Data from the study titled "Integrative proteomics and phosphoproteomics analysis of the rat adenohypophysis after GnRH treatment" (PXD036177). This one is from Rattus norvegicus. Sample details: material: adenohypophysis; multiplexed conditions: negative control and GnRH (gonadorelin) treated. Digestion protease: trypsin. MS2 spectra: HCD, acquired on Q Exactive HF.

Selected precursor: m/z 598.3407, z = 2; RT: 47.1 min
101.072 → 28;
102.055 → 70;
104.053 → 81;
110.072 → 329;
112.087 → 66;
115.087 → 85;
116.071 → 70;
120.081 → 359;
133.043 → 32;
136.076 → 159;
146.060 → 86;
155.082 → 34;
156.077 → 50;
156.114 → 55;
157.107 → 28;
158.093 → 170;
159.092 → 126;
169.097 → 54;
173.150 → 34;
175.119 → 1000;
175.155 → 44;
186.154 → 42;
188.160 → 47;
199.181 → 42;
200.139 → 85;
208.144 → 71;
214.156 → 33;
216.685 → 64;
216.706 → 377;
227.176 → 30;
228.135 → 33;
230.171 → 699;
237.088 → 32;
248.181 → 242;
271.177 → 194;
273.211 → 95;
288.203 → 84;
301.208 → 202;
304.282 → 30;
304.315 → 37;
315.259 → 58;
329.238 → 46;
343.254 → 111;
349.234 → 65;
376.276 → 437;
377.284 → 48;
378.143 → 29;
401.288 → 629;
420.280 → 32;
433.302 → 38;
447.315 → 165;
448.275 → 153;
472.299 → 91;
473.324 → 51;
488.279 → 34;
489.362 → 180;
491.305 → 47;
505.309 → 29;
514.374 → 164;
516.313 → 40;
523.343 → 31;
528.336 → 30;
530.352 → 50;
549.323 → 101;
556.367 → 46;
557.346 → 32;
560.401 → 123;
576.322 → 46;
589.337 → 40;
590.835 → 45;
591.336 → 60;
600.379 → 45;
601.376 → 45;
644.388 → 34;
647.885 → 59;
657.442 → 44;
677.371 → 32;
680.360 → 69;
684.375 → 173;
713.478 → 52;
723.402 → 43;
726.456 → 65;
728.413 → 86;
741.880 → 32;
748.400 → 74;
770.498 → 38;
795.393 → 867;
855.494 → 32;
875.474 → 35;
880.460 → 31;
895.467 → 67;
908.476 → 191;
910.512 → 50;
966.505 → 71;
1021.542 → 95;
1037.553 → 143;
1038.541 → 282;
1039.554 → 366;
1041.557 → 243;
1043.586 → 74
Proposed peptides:
1. (+229.16)-AFTMDILR [99%]
Elemental formula: C51[13C]4H91N12[15N]O14S
Cleavages seen: 7 of 7
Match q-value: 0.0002
Precursor neutral mass: 1194.667 Da
Order not fixed by the main ion series: none
Peak assignments: 175.12: y(1)+, 795.39: b(5)+, 230.17: whole tag, 401.29: y(3)+, 120.08: F immonium, 301.21: b(1)+, 271.18: y(2)-NH3+, 908.48: b(6)+, 158.09: y(1)-NH3+, 448.28: b(2)+, 549.32: b(3)+, 1021.54: b(7)+, 273.21: a(1)+, 288.20: y(2)+, 104.05: M immonium, 748.40: y(6)+, 680.36: b(4)+, 895.47: y(7)+, 112.09: R-NH3 immonium, 589.34: p-H2O++, 516.31: y(4)+, 420.28: a(2)+, 157.11: y(1)-H2O+